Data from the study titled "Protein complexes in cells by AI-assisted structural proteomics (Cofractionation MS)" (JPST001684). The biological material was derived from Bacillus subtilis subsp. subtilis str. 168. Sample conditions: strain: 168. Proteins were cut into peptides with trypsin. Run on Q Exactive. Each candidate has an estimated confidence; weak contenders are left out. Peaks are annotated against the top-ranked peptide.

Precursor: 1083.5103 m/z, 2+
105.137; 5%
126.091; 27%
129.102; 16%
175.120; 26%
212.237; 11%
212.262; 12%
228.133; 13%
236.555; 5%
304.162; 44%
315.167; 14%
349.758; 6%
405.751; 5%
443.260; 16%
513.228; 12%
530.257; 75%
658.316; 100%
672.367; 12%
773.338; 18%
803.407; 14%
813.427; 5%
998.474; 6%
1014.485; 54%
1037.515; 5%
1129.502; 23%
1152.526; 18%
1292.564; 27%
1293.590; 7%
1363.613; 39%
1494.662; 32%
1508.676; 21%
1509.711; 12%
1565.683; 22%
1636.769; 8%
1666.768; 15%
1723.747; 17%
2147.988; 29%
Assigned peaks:
175.120  y1 +R
304.162  y2 +E
530.257  y4 +PE
658.316  y6 +GA
773.338  y7 +D
1014.485  y9 +QI
1129.502  y10 +D
1292.564  y11 +Y
1363.613  y12 +A
1494.662  y13 +M
1565.683  y14 +A
1666.768  y15 +T
1723.747  y16 +G
443.260  b4
672.367  b7 +GTA
803.407  b8 +M
1037.515  b10 +AY
1152.526  b11 +D
1508.676  b14 +QID
1636.769  b16 +GA
513.228  y4-NH3
228.133  int GK[Acetyl]
315.167  int SGK[Acetyl]
126.091  immonium K(ac)-NH3
Peptide: KSGK[Acetyl]GTAMAYDQIDGAPEER
P(correct): 0.70
Runners-up: [Acetyl]-KSGKGTAMAYDQIDGAPEER (0.15)
Protein match: Elongation factor Tu (tuf, P33166); Position in protein: 39-58; Taxon: Bacillus subtilis; Measured neutral mass: 2165.006 Da